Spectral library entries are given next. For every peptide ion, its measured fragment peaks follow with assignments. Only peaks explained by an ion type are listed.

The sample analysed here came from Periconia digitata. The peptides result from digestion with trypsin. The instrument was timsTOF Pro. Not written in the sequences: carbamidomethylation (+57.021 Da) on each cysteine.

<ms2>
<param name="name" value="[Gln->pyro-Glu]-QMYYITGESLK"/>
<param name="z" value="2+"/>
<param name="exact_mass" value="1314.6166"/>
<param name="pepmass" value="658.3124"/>
<x>347.223 406.135 533.287 541.204 569.200 616.328 634.334 747.422 765.328 910.481 1073.539</x>
<i>80 42 209 30 157 20 999 754 65 157 123</i>
<assignment>"y3" "b3" "y5" "a4" "b4" "y6-H2O" "y6" "y7" "b6-H2O" "y8" "y9"</assignment>
</ms2>
Posterior probability: 0.99